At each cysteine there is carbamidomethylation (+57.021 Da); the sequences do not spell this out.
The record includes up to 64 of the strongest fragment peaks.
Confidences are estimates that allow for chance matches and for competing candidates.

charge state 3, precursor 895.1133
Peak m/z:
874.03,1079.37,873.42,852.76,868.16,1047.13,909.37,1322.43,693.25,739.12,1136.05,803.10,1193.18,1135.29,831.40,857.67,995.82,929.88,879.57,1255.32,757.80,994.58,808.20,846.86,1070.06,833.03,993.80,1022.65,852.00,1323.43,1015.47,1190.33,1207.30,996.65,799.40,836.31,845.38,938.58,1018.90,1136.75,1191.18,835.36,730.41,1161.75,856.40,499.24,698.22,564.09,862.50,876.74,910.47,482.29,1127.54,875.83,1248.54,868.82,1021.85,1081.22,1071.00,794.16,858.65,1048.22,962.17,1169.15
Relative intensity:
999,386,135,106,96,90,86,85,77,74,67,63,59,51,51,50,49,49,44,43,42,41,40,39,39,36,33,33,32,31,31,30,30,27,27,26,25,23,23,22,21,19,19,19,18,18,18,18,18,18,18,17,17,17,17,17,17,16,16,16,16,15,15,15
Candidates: {"LGQDIGIKM(ox)NFKDQGITDEM(ox)LER": "99%"}
Mods: oxidation on M9 and oxidation on M20 | Error: +7.0 ppm | Matched intensity: 27% | Cleavages seen: 10 of 22 | Organism: Trichococcus patagoniensis | Neutral mass: 2682.318 Da | Residues the ladder does not order: L1-Q3, D4-I7, K8-N10, F11-K12, E19-R23
Fragment matches:
y9: 1079.37
y7: 909.37
y11: 1322.43
y5: 693.25
y20++: 1193.18
b15++: 831.40
b18++: 995.82
y6: 808.20
y16++: 993.80
y11 13C: 1323.43
y10: 1207.30
y13++: 799.40
b17++: 938.58
y7 13C: 910.47

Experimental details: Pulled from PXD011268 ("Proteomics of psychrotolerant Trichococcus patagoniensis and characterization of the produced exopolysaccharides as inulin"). Origin (species): Trichococcus patagoniensis. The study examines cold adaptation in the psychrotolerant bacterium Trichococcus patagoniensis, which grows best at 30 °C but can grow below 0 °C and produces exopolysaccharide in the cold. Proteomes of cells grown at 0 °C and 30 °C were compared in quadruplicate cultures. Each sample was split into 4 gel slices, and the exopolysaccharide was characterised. Sample details: strain: DSM 18806T; material: cells; treatment: growth at 30 °C; extract: French press lysate, in-gel tryptic digest; fraction: gel slice a. The digest was prepared with trypsin. Fragmentation: CID; instrument: LTQ Orbitrap. Expect fragment mass errors of up to 0.5 m/z.